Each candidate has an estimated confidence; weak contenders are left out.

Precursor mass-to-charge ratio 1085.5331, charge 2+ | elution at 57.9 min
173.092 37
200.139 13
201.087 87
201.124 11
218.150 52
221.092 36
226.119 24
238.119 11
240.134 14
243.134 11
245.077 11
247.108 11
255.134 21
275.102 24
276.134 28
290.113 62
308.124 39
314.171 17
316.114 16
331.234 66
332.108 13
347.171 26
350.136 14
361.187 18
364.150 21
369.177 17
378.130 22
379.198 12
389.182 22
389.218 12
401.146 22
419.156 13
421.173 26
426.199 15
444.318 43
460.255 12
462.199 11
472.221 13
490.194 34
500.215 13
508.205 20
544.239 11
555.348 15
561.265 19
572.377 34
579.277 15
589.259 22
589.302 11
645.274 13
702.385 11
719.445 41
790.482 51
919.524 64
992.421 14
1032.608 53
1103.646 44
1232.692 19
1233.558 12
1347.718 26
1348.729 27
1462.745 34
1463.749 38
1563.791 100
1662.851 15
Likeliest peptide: AEYGSVTDDEALEAFQILAK, very high
Modified residues: none
Chemical formula: C96H148N22O35
Calculated monoisotopic mass: 2169.0477 Da
Error: +1.8 ppm
Cleavages seen: 17 of 19
Source protein: Tryptophan synthase beta chain (trpB, B6EJA3)
Species: Aliivibrio salmonicida
Precursor neutral mass: 2169.052 Da
Ions assigned: a2 at 173.092 | y2-18 at 200.139 | b2 at 201.087 | y2-17 at 201.124 | y2 at 218.150 | int YG at 221.092 | int LE at 243.134 | int DE at 245.077 | int FQ at 276.134 | int YGS-18 at 290.113 | int YGS at 308.124 | int EAL at 314.171 | int DEA at 316.114 | y3 at 331.234 | int TDD at 332.108 | int AFQ at 347.171 | int EYG at 350.136 | b3 at 364.150 | int FQI at 389.218 | b4 at 421.173 | y4 at 444.318 | int AFQI at 460.255 | b5-18 at 490.194 | b5 at 508.205 | y5-17 at 555.348 | y5 at 572.377 | b6-18 at 589.259 | y6 at 719.445 | y7 at 790.482 | y8 at 919.524 | y9 at 1032.608 | y10 at 1103.646 | y11 at 1232.692 | y12 at 1347.718 | y12 M+1 at 1348.729 | y13 at 1462.745 | y13 M+1 at 1463.749 | y14 at 1563.791 | y15 at 1662.851

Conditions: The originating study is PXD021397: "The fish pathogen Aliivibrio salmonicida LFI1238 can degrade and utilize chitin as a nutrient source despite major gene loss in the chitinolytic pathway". This one is from Aliivibrio salmonicida LFI1238. Sample conditions: strain: LFI1238; medium: minimal medium with 1% beta-chitin as sole carbon source; time: mid-exponential phase. The proteins had been digested by trypsin. Acquired on Q Exactive with HCD.